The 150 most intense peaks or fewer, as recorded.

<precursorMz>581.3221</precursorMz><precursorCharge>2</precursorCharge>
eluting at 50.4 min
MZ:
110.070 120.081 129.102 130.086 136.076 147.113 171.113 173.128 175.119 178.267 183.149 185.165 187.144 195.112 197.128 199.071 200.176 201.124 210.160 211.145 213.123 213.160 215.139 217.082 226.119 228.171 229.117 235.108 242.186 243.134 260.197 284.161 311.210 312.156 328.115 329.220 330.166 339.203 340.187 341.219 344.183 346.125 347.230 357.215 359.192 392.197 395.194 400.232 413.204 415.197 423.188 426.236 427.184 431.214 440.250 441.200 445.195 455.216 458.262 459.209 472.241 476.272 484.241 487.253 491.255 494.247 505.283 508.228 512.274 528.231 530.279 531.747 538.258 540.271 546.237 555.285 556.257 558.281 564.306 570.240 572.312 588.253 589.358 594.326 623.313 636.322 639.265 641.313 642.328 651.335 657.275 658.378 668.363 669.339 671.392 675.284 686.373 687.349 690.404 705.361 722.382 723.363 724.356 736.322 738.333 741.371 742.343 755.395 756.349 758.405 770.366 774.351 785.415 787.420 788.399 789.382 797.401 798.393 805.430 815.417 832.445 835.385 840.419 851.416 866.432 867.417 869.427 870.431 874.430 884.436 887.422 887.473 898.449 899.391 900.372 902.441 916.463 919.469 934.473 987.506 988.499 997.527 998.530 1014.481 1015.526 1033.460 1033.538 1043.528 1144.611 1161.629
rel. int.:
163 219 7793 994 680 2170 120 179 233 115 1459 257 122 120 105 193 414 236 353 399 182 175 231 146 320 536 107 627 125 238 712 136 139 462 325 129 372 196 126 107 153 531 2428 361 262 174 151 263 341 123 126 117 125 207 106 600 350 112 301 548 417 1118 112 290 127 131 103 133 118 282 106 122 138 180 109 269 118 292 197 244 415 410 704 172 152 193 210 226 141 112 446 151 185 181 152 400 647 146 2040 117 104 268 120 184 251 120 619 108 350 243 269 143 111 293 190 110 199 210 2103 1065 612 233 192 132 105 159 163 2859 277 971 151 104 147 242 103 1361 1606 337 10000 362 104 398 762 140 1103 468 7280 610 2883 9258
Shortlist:
1. KVEDTLESLK (firm)
Modified residues: none
Mass error: +0.7 ppm
Explained intensity: 60%
Bond coverage: 9 of 9
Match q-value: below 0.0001
Protein: DUF4795 domain-containing protein (g.27942, A0A1B6GVF0)
Protein positions: 145-154
Neutral mass: 1160.630 Da
Assignments:
934.473 → y8
129.102 → y1-H2O
1033.538 → y9
347.230 → y3
147.113 → y1
805.430 → y7
690.404 → y6
916.463 → y8-H2O
902.441 → b8
476.272 → y4
1015.526 → b9
815.417 → b7
130.086 → y1-NH3
884.436 → b8-H2O
260.197 → y2
589.358 → y5
686.373 → b6
459.209 → internal EDTL
228.171 → b2
346.125 → internal EDT
312.156 → internal DTL-H2O
472.241 → b4
572.312 → prec-H2O++
200.176 → a2
211.145 → b2-NH3
997.527 → b9-H2O
330.166 → internal DTL
357.215 → b3
210.160 → b2-H2O
445.195 → internal VEDT
328.115 → internal EDT-H2O
458.262 → y4-H2O
787.420 → y7-H2O
243.134 → internal LE
201.124 → internal SL
215.139 → internal TL
798.393 → b7-NH3
431.214 → internal TLES
797.401 → b7-H2O
339.203 → b3-H2O
199.071 → internal DT-H2O
788.399 → y7-NH3
668.363 → b6-H2O
173.128 → internal SL-CO
344.183 → internal TLE
658.378 → a6
217.082 → internal DT
329.220 → a3
340.187 → b3-NH3
242.186 → y2-H2O
187.144 → internal TL-CO
556.257 → b5-NH3
455.216 → b4-NH3
229.117 → internal VE
197.128 → internal TL-H2O

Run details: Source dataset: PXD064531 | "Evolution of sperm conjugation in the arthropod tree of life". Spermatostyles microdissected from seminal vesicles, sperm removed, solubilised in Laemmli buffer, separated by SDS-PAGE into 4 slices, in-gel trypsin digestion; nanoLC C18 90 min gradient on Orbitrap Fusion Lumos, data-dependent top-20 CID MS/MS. Conditions of this sample: organism: Cuerna striata; material: spermatostyles (pooled from several males); extract: SDS-PAGE gel slice, in-gel tryptic digest; fraction: gel slice 2. Digestion was done with trypsin. Mass spectrometer used: Orbitrap Fusion Lumos.